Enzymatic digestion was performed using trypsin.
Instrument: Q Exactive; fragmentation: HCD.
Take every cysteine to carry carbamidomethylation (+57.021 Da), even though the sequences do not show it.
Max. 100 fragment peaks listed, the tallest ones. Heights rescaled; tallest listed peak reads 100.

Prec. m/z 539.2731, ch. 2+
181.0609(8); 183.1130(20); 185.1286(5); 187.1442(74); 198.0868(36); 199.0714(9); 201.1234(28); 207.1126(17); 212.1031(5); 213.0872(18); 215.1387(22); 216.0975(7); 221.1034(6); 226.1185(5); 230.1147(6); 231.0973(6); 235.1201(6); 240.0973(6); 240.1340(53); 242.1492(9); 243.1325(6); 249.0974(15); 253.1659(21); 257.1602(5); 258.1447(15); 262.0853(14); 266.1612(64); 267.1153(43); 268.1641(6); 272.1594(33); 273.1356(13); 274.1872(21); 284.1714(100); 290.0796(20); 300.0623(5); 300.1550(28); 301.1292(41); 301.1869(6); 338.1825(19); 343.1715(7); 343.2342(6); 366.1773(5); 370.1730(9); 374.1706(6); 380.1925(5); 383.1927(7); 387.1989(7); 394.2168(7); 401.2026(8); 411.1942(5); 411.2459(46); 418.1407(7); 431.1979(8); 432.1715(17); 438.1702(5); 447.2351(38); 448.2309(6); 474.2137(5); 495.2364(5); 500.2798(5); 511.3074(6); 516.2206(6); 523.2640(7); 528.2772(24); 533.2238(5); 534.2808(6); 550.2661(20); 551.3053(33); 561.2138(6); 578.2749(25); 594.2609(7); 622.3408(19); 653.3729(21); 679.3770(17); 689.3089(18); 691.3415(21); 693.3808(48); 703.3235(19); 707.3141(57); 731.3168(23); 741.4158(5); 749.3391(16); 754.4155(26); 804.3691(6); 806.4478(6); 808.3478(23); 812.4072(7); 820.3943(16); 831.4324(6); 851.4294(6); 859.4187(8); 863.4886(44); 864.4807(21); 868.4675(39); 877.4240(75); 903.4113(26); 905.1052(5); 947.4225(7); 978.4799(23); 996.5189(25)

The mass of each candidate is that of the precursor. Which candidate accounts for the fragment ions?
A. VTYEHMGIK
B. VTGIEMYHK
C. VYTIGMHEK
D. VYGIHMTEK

Answer: B (VTGIEMYHK). Compare the matched b and y ions: 3 for A, 9 for B, 1 for C and 1 for D.

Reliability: 0.99
Fragment ions: {"y(2)": 284.1714, "y(3)": 447.2351, "y(4)": 578.2749, "y(5)": 707.3141, "y(6)": 820.3943, "y(7)": 877.4240, "y(8)": 978.4799, "b(2)": 201.1234, "b(3)": 258.1447, "y(2)-18": 266.1612, "y(5)-18": 689.3089, "y(7)-18": 859.4187, "b(2)-18": 183.1130, "b(3)-18": 240.1340, "internal-TGI": 272.1594, "internal-GIE": 300.1550, "internal-TGIE": 401.2026, "internal-GIEM": 431.1979, "internal-MYH": 432.1715, "internal-EMYH": 561.2138}